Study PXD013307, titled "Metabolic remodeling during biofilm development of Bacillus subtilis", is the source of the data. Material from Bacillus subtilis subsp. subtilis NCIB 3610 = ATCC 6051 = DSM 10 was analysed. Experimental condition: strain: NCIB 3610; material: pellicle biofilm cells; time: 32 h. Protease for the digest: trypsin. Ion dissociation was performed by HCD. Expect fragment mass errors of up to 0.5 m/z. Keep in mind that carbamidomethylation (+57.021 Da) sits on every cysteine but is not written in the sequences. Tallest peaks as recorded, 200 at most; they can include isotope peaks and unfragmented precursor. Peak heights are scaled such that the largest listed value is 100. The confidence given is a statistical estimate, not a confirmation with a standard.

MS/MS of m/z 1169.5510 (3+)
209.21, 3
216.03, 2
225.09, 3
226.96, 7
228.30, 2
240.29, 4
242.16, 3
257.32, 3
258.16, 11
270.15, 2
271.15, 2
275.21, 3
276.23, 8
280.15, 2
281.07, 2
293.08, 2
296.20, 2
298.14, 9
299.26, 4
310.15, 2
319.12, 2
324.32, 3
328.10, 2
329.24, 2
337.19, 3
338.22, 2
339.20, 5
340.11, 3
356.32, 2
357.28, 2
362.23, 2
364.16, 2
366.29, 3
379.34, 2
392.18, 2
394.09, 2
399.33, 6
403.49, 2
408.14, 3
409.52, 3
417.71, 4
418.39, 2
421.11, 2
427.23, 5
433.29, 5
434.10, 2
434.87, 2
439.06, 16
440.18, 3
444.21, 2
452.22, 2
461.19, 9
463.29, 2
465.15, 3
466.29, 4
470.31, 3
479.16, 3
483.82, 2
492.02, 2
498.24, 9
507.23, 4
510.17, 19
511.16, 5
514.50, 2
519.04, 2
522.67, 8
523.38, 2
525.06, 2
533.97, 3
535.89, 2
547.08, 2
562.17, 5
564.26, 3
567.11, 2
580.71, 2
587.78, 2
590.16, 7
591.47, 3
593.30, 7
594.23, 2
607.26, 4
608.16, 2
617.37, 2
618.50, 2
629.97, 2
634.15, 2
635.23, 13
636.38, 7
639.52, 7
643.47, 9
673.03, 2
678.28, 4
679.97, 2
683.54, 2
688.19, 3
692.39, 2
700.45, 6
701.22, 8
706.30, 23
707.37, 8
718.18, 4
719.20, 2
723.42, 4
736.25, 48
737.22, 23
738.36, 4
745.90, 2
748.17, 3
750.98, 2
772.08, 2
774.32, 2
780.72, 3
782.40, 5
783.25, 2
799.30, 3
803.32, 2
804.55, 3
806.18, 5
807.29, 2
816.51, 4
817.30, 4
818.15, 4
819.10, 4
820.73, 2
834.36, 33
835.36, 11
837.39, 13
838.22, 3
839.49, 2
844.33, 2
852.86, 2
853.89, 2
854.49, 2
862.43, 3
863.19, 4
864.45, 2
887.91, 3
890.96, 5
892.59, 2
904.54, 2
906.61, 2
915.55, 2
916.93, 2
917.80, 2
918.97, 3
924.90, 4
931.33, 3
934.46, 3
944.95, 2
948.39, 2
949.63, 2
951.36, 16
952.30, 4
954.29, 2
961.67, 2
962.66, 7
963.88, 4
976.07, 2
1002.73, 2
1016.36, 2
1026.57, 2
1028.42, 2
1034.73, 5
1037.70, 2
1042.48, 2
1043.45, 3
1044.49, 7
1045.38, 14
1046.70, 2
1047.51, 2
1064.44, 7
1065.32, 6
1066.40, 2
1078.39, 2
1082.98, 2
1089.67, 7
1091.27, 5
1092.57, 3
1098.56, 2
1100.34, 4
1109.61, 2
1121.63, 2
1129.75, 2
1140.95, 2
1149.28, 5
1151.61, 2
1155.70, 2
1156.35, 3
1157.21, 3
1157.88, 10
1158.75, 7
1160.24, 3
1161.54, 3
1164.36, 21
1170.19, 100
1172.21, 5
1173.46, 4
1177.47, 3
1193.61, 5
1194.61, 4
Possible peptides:
* KLGGAAHAQPIKLDYCSNCNDELNTPEAYEK - high, 99%
Monoisotopic mass: 3505.6242 Da
Mass error: +2.0 ppm
Explained intensity: 34%
Backbone bonds with an ion: 16 of 30
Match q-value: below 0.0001
Protein match: Glucose-6-phosphate 1-dehydrogenase (zwf, P54547)
Peaks accounted for: 439.06 -> y3 | 510.17 -> y4 | 736.25 -> y6 | 837.39 -> y7 | 951.36 -> y8 | 1064.44 -> y9 | 1193.61 -> y10 | 242.16 -> b2 | 427.23 -> b5 | 498.24 -> b6 | 635.23 -> b7 | 706.30 -> b8 | 834.36 -> b9 | 1044.49 -> b11 | 522.67 -> b11^2 | 643.47 -> b13^2 | 782.40 -> b15^2 | 817.30 -> b9-17 | 607.26 -> a7 | 678.28 -> a8 | 440.18 -> y3+i | 511.16 -> y4+i | 636.38 -> b7+i | 707.37 -> b8+i | 737.22 -> y6+i | 835.36 -> b9+i | 838.22 -> y7+i | 952.30 -> y8+i | 1065.32 -> y9+i | 1194.61 -> y10+i